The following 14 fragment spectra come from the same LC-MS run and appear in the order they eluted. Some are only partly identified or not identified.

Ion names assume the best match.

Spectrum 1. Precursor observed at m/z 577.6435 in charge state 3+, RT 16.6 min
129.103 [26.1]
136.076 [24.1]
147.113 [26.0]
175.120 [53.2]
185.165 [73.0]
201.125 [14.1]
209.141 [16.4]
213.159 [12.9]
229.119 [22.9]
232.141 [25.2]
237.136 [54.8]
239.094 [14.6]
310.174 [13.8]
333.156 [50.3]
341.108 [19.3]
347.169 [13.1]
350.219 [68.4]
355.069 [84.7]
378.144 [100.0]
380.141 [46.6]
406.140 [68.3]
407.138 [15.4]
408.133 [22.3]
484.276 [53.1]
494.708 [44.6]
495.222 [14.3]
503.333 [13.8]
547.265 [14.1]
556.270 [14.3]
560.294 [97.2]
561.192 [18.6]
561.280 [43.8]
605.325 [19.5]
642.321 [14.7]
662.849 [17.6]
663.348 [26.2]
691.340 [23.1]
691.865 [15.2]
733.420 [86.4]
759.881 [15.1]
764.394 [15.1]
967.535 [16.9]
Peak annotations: 147.113 is y1+; 967.535 is y8+; 484.276 is y8++; 759.881 is y13++; 213.159 is b2+; 350.219 is b3+; 347.169 is b6++; 560.294 is b10++; 129.103 is y1-H2O+; 185.165 is a2+
Proposed peptide: VLHPMDAAQRSQHIK (uncertain)
Observed mass: 1729.909 Da

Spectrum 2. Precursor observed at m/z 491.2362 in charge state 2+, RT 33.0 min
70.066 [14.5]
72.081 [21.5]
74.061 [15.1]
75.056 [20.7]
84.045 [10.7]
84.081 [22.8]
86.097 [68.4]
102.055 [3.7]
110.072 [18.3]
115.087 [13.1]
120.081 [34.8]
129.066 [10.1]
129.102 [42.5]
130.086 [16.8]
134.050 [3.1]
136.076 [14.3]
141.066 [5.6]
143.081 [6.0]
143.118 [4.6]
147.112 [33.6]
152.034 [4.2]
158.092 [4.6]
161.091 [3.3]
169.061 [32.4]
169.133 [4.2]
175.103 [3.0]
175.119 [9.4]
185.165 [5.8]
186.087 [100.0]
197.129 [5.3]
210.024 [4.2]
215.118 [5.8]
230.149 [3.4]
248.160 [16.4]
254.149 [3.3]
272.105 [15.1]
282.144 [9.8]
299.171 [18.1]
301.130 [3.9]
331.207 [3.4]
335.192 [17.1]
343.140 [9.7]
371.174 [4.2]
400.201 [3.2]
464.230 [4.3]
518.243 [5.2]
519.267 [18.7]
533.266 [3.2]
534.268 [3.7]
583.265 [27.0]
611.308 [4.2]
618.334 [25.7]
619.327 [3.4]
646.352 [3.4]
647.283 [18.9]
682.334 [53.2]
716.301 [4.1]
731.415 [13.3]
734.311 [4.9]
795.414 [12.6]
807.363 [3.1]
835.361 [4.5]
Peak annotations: 147.112 is y1+; 248.160 is y2+; 464.230 is y4+; 518.243 is b4+; 734.311 is b6+; 835.361 is b7+; 129.102 is y1-H2O+; 130.086 is y1-NH3+; 230.149 is y2-H2O+; 716.301 is b6-H2O+; 807.363 is a7+; 74.061 is imm T; 84.045 is imm E-H2O; 84.081 is imm K-NH3; 102.055 is imm E
Proposed peptide: KQM[+15.9949]NSETK (uncertain)
Observed mass: 980.458 Da

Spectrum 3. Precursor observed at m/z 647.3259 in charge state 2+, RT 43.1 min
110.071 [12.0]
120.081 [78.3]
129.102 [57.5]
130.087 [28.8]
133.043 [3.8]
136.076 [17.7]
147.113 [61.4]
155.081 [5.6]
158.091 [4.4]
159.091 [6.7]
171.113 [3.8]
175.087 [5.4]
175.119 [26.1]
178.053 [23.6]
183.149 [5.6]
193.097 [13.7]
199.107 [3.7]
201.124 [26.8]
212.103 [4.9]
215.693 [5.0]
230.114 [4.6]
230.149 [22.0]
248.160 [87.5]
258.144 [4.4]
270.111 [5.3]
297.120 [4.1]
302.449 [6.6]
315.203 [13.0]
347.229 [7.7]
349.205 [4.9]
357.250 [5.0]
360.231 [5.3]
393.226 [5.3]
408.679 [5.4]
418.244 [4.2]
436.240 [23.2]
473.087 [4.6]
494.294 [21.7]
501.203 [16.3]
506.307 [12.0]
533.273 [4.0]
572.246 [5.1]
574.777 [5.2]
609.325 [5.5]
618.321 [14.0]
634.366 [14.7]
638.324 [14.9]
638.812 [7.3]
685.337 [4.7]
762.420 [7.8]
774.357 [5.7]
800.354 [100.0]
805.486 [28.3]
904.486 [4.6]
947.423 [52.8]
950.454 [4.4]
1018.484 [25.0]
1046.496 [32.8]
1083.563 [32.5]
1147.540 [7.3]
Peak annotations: 147.113 is y1+; 248.160 is y2+; 347.229 is y3+; 494.294 is y4+; 609.325 is y5+; 501.203 is b4+; 572.246 is b5+; 800.354 is b7+; 947.423 is b8+; 1046.496 is b9+; 1147.540 is b10+; 129.102 is y1-H2O+; 130.087 is y1-NH3+; 230.149 is y2-H2O+; 638.324 is p-H2O++; 638.812 is p-NH3++; 201.124 is int(VT); 120.081 is imm F
Proposed peptide: N[+0.9840]RNN[+0.9840]ALDFVTK (uncertain); or N[+0.9840]RN[+0.9840]NALDFVTK (outside chance); or NRN[+0.9840]N[+0.9840]ALDFVTK (outside chance)
Localization is not certain.
Protein's organism: Homo sapiens
Observed mass: 1292.637 Da

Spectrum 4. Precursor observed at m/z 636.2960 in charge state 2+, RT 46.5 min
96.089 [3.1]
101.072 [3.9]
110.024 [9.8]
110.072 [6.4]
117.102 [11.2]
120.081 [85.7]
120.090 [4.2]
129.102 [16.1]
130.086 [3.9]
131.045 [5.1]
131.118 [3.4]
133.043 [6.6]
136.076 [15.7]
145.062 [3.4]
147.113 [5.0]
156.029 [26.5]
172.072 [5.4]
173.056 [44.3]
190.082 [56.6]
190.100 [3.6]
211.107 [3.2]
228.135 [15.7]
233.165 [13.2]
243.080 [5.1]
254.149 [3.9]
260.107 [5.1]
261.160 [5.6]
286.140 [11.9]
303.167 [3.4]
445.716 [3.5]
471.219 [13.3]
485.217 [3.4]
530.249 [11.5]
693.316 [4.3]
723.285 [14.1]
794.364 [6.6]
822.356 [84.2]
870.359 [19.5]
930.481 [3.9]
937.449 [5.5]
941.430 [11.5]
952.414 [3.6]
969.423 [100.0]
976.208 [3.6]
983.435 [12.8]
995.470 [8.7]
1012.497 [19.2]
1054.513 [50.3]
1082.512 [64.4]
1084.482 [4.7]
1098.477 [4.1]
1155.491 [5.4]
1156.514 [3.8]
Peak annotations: 190.082 is y2+; 303.167 is y3+; 1012.497 is y8+; 260.107 is b2+; 530.249 is b4+; 693.316 is b5+; 822.356 is b6+; 969.423 is b7+; 485.217 is b7++; 1082.512 is b8+; 172.072 is y2-H2O+; 173.056 is y2-NH3+; 286.140 is y3-NH3+; 995.470 is y8-NH3+; 1155.491 is y9-NH3+; 794.364 is a6+; 941.430 is a7+; 1054.513 is a8+; 228.135 is int(LN); 233.165 is int(FL-CO); 261.160 is int(FL); 120.081 is imm F; 133.043 is imm C(cam); 136.076 is imm Y
Proposed peptide: VC[+57.0215]NRYEFLNG (secure)
Mass error: +0.8 ppm
Bonds covered: 6 of 9
Protein's organism: Homo sapiens
Observed mass: 1270.577 Da

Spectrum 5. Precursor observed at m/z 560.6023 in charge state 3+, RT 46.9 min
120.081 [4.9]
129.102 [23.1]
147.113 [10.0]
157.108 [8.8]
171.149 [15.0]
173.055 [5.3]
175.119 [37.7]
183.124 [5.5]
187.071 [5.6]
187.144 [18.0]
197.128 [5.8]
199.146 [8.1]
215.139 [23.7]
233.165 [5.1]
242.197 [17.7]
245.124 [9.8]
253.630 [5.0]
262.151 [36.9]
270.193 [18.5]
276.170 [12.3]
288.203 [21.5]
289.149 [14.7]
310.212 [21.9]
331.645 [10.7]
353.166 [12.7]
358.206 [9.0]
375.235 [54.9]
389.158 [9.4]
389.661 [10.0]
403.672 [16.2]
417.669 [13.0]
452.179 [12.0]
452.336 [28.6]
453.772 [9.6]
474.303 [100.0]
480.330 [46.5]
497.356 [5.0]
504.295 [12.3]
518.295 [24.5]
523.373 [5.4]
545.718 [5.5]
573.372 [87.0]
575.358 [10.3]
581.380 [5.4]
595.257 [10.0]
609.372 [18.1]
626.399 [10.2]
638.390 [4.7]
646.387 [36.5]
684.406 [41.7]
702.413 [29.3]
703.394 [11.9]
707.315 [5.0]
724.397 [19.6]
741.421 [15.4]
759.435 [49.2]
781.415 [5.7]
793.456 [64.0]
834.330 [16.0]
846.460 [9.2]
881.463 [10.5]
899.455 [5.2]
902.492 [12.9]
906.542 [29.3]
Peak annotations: 175.119 is y1+; 262.151 is y2+; 375.235 is y3+; 474.303 is y4+; 573.372 is y5+; 702.413 is y6+; 759.435 is y7+; 846.460 is y8+; 270.193 is b2+; 480.330 is b4+; 609.372 is b5+; 389.158 is b6++; 834.330 is b7+; 417.669 is b7++; 157.108 is y1-H2O+; 245.124 is y2-NH3+; 358.206 is y3-NH3+; 684.406 is y6-H2O+; 741.421 is y7-H2O+; 452.179 is b8-H2O++; 242.197 is a2+; 452.336 is a4+; 581.380 is a5+; 171.149 is int(VV-CO); 187.071 is int(GE); 199.146 is int(VV)
Proposed peptide: RIPIEDGSGEVVLSR with an iron(III) ion in place of three protons (+52.911 Da); the site is not settled (probable)
Protein's organism: Homo sapiens
Observed mass: 1678.785 Da

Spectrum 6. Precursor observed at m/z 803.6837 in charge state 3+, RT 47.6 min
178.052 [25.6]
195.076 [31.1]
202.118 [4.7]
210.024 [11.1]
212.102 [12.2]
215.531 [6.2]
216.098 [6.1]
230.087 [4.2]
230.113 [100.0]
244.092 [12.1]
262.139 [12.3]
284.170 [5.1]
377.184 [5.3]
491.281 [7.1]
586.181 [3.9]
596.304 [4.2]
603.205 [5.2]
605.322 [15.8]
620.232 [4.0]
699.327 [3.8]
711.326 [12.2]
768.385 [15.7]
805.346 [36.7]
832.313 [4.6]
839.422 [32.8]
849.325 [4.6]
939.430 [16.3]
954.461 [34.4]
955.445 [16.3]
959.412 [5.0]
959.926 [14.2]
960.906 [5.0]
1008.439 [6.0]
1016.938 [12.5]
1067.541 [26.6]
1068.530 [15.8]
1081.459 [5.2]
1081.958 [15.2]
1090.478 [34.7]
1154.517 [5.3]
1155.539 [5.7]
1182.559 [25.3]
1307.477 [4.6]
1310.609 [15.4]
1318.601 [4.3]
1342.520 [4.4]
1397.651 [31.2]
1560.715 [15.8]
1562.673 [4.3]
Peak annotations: 262.139 is y2+; 491.281 is y4+; 605.322 is y5+; 768.385 is y6+; 839.422 is y7+; 954.461 is y8+; 1067.541 is y9+; 1182.559 is y10+; 1310.609 is y11+; 1397.651 is y12+; 699.327 is y12++; 1560.715 is y13+; 959.412 is y16++; 1016.938 is y17++; 1090.478 is y18++; 1154.517 is y19++; 230.113 is b2+; 377.184 is b3+; 849.325 is b7+; 1342.520 is b11+; 1008.439 is y17-NH3++; 1081.459 is y18-H2O++; 1081.958 is y18-NH3++; 212.102 is b2-H2O+; 832.313 is b7-NH3+; 202.118 is a2+; 216.098 is int(SQ); 244.092 is int(NE)
Proposed peptide: TQFN[+0.9840]NNEYSQDLDAYNTKDK (uncertain); or TQFNN[+0.9840]NEYSQDLDAYNTKDK (uncertain); or TQFNNN[+0.9840]EYSQDLDAYNTKDK (outside chance)
Localization is not certain.
Protein's organism: Homo sapiens
Observed mass: 2408.029 Da

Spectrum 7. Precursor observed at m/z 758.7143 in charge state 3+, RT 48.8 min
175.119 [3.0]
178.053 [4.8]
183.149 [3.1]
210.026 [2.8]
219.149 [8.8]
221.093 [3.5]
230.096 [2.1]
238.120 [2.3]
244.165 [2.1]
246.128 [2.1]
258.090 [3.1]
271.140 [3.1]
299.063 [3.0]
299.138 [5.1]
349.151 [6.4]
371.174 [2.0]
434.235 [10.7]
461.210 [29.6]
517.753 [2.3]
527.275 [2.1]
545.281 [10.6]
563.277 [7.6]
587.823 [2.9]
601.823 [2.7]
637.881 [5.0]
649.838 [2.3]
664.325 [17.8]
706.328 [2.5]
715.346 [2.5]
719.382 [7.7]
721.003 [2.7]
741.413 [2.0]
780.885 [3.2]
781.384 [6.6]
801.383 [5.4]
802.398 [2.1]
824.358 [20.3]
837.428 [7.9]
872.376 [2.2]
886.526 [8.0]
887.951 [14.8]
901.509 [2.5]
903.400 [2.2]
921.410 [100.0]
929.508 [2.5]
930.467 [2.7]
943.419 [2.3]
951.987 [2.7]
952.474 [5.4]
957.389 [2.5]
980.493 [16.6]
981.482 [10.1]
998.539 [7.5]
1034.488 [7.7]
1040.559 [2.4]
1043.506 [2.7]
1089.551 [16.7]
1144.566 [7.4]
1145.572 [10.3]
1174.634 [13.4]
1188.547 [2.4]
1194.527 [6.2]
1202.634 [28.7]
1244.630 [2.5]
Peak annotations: no assignments
Proposed peptide: no confident match
Observed mass: 2273.121 Da

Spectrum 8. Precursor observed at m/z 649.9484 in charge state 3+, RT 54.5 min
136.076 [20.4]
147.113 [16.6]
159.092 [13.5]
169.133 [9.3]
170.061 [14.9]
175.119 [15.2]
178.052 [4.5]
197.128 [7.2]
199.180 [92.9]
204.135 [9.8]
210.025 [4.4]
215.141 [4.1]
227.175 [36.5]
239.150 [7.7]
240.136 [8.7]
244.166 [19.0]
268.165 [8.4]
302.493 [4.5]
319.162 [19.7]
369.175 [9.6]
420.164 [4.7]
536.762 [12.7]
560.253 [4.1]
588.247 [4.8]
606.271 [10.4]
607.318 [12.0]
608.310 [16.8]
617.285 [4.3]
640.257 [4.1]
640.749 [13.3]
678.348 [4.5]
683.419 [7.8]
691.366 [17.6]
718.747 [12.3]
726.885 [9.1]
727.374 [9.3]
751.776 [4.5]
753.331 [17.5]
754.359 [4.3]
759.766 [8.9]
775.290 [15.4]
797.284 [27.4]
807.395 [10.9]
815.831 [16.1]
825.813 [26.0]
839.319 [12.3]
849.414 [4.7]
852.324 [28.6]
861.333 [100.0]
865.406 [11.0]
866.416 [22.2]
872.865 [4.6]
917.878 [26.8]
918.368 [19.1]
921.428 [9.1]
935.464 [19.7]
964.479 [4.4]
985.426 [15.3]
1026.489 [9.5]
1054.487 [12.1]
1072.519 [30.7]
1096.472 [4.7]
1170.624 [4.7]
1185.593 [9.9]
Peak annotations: 147.113 is y1+; 204.135 is y2+; 718.747 is y12++; 775.290 is y13++; 825.813 is y14++; 861.333 is y15++; 917.878 is y16++; 227.175 is b2+; 199.180 is a2+
Proposed peptide: LLATLC[+57.0215]SAEVC[+57.0215]QC[+57.0215]AEGK + a calcium ion in place of two protons (+37.947 Da) (site open) (probable)
Observed mass: 1946.823 Da

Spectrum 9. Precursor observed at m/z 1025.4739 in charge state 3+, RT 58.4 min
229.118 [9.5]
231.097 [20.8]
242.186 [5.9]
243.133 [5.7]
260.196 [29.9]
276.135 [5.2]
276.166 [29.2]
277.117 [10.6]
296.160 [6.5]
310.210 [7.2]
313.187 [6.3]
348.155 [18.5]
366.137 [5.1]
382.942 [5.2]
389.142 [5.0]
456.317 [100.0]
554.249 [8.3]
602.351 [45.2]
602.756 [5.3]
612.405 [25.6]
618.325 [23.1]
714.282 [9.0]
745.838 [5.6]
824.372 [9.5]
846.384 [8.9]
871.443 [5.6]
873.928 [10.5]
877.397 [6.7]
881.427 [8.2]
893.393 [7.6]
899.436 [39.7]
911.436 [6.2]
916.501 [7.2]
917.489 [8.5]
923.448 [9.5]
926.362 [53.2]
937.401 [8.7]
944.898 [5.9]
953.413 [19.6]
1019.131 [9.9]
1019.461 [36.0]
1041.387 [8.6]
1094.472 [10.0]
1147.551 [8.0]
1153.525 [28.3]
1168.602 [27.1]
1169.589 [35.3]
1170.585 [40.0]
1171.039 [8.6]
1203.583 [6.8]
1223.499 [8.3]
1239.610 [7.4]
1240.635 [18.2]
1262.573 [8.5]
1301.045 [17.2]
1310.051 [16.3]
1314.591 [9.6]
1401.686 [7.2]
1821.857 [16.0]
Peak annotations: 260.196 is y2+; 456.317 is y4+; 612.405 is y6+; 1169.589 is y11+; 1240.635 is y12+; 313.187 is b3+; 1203.583 is b10+; 953.413 is b16++; 1310.051 is b23++; 242.186 is y2-H2O+; 296.160 is b3-NH3+; 554.249 is b5-NH3+; 944.898 is b16-NH3++; 1223.499 is b21-NH3++; 1301.045 is b23-H2O++; 1019.461 is p-H2O+++; 310.210 is int(PVL); 1170.585 is y11+ isotope
Proposed peptide: QALEEFQ[+0.9840]KEVSSC[+57.0215]HC[+57.0215]APC[+57.0215]QGN[+0.9840]GVPVLK (favoured); or QALEEFQ[+0.9840]KEVSSC[+57.0215]HC[+57.0215]APC[+57.0215]Q[+0.9840]GNGVPVLK (outside chance); or Q[+0.9840]ALEEFQKEVSSC[+57.0215]HC[+57.0215]APC[+57.0215]QGN[+0.9840]GVPVLK (outside chance)
Localization is not certain.
Protein's organism: Homo sapiens
Observed mass: 3073.400 Da

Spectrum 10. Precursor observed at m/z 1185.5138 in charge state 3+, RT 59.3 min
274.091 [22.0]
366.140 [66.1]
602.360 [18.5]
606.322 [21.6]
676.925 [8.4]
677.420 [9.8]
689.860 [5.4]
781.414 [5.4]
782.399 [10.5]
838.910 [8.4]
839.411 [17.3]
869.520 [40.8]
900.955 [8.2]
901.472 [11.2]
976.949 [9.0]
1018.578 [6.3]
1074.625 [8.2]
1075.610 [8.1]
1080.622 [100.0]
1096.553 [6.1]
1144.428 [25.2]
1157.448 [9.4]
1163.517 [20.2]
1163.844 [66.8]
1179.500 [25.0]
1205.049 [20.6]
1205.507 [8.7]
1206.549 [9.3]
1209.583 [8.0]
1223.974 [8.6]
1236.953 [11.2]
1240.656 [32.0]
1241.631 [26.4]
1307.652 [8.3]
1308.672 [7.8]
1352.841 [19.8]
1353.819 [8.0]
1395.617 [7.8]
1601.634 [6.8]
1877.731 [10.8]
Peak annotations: 602.360 is y6+; 869.520 is y9+; 1080.622 is y11+; 1240.656 is y12+; 839.411 is y17++; 976.949 is y19++; 1877.731 is b16+; 1179.500 is p-H2O+++
Proposed peptide: QC[+57.0215]RPNGMWDGETAVC[+57.0215]DN[+0.9840]GAGHC[+57.0215]PNPGISLGAVR (outside chance); or QC[+57.0215]RPN[+0.9840]GMWDGETAVC[+57.0215]DNGAGHC[+57.0215]PNPGISLGAVR (outside chance); or QC[+57.0215]RPNGMWDGETAVC[+57.0215]DNGAGHC[+57.0215]PNPGISLGAVR as its M+1 isotope (outside chance)
Observed mass: 3553.520 Da

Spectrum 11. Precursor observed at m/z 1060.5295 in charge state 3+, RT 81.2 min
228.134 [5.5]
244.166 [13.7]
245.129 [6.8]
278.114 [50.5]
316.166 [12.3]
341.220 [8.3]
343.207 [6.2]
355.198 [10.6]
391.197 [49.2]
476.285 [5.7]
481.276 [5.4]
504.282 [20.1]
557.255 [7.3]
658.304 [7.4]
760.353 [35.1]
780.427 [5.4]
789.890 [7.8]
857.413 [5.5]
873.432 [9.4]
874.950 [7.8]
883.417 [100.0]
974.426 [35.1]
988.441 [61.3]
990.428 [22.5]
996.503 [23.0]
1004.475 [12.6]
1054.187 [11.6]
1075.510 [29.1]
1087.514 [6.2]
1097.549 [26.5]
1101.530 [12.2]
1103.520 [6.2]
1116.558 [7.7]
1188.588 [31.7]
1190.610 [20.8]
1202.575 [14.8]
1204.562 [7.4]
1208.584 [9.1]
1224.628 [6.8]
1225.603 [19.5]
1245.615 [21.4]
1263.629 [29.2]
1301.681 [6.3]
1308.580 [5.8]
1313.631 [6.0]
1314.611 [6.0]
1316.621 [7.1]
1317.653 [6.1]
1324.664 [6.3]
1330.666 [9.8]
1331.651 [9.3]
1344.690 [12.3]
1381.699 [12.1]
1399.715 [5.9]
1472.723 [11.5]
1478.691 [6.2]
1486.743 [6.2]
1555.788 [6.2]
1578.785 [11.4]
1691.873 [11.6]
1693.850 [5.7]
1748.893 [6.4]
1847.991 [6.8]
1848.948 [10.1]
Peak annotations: no assignments
Proposed peptide: unknown
Observed mass: 3178.567 Da

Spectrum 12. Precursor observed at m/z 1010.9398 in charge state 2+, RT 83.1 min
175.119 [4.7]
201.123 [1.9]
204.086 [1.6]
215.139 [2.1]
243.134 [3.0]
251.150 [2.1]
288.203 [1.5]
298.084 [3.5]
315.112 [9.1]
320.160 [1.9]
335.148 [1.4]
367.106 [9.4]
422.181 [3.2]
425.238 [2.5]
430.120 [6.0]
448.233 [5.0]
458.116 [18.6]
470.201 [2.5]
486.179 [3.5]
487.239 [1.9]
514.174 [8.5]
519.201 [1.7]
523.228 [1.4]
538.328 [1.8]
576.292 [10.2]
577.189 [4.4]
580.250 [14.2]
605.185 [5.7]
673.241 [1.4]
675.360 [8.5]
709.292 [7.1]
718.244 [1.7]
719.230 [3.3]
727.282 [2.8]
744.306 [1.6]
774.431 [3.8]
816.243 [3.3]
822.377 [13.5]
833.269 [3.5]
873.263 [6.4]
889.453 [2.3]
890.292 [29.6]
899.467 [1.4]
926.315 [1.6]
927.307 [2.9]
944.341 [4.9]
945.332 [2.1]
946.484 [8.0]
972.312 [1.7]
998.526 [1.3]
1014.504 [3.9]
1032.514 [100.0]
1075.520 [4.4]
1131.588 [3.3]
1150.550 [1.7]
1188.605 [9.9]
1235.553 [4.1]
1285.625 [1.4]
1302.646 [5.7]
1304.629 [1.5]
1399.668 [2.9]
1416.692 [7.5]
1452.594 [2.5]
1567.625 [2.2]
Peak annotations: no assignments
Proposed peptide: not identified
Observed mass: 2019.865 Da

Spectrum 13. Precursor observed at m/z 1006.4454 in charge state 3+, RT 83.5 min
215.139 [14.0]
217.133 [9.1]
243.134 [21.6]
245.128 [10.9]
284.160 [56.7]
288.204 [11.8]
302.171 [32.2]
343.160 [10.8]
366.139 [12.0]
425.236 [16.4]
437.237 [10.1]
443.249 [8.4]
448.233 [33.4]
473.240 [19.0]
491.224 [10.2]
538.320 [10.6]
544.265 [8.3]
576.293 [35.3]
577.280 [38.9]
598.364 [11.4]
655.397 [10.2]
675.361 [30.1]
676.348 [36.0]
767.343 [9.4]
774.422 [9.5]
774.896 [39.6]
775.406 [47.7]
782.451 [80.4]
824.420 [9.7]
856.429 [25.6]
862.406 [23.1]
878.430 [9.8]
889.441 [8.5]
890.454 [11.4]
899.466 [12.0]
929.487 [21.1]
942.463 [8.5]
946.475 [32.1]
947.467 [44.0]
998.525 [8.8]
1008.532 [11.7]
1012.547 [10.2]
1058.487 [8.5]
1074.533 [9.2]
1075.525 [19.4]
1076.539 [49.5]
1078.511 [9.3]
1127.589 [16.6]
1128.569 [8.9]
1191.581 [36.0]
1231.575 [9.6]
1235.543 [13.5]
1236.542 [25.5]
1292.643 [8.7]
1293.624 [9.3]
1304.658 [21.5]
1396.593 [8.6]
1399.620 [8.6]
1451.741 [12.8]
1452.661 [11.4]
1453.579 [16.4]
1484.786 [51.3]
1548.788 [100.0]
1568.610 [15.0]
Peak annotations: 288.204 is y2+; 448.233 is y3+; 577.280 is y4+; 676.348 is y5+; 775.406 is y6+; 890.454 is y7+; 947.467 is y8+; 1236.542 is y10+; 1396.593 is y11+; 1453.579 is y12+; 1568.610 is y13+; 243.134 is b2+; 443.249 is b4+; 655.397 is b6+; 899.466 is b8+; 998.525 is b9+; 1058.487 is y9-H2O+; 425.236 is b4-H2O+; 538.320 is b5-H2O+; 215.139 is a2+
Proposed peptide: ELISLVEDVSSNYDGC[+57.0215]C[+57.0215]EGDVVQ[+0.9840]C[+57.0215]IR (probable)
Mass error: +1.4 ppm
Bonds covered: 16 of 25
Protein's organism: Homo sapiens
Observed mass: 3016.314 Da

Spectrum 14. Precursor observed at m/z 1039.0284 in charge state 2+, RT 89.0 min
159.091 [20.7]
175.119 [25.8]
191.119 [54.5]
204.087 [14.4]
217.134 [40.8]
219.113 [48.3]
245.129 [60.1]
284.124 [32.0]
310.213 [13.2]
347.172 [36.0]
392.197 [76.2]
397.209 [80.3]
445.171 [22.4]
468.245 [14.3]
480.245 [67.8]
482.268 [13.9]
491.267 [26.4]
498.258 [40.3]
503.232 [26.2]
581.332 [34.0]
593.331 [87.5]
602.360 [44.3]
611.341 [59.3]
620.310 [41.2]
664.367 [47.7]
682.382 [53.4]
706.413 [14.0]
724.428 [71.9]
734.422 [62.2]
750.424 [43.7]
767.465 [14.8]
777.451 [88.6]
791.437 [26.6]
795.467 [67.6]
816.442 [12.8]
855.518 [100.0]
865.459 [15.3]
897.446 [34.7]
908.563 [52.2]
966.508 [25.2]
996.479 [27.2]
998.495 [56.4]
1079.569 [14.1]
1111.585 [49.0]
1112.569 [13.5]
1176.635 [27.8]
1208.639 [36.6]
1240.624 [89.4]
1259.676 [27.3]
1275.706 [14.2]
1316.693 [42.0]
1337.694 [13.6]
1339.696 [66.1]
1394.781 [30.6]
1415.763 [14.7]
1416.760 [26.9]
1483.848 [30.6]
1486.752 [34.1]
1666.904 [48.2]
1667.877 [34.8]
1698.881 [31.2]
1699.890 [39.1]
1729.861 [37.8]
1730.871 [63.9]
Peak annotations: 175.119 is y1+; 734.422 is y6+; 897.446 is y7+; 998.495 is y8+; 1111.585 is y9+; 1240.624 is y10+; 1339.696 is y11+; 1486.752 is y12+; 1730.871 is y14+; 219.113 is b2+; 347.172 is b3+; 1079.569 is b9+; 191.119 is a2+; 392.197 is int(PFF); 491.267 is int(PFFV); 620.310 is int(PFFVE)
Proposed peptide: AFQPFFVELTM[+31.9898]PYSVIR (probable)
Mass error: +1.5 ppm
Bonds covered: 10 of 16
Observed mass: 2076.042 Da

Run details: The sample material stems from Homo sapiens. Conditions of this sample: material: depleted plasma; treatment: adalimumab; clinical group: axial spondyloarthritis, non-responder. The peptides result from digestion with trypsin. MS instrument: Q Exactive HF.